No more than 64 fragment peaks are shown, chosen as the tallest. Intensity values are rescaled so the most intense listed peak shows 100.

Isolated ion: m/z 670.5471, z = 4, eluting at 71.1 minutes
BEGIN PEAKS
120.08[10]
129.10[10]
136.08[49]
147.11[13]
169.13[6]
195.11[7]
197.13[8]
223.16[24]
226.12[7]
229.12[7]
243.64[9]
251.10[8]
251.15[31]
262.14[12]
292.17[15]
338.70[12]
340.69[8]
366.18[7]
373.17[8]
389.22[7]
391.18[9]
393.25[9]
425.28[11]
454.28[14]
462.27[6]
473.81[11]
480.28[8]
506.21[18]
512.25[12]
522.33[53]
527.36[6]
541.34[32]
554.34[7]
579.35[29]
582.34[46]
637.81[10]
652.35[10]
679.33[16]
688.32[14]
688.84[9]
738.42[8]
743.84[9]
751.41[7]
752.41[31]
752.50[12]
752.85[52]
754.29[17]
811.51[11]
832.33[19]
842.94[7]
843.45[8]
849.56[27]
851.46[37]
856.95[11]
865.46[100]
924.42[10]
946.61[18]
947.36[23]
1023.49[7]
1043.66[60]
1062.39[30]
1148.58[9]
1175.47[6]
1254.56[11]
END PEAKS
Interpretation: HLDSADDLRPPGTELDDYYDEDK (99%)
Calculated monoisotopic mass: 2678.1620 Da; Mass error: -1.0 ppm; Matched intensity: 36%; Bonds covered: 14 of 22; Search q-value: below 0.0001; Species: Trichoplusia ni
Peaks accounted for: 129.10 is y1-H2O; 136.08 is imm. Y; 147.11 is y1; 223.16 is a2; 251.15 is b2; 262.14 is y2; 366.18 is b3; 373.17 is y3-H2O; 391.18 is y3; 506.21 is y4; 512.25 is b9²⁺; 637.81 is b12²⁺; 679.33 is b13-H2O²⁺; 688.32 is b13²⁺; 743.84 is b14-H2O²⁺; 752.85 is b14²⁺; 754.29 is b7; 832.33 is y6; 924.42 is b17²⁺; 947.36 is y7; 1023.49 is b9; 1062.39 is y8; 1175.47 is y9

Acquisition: Material from Trichoplusia ni was analysed. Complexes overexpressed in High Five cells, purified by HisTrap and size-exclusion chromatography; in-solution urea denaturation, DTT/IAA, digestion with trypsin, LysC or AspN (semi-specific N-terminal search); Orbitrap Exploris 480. Conditions of this sample: strain: High Five cells; material: purified recombinant human UBR4/KCMF1/CALM1 complex with copurified insect proteins; extract: HisTrap affinity and size-exclusion purification. Protease for the digest: trypsin. Mass spectrometer: Orbitrap Exploris 480. Fragmentation method: HCD.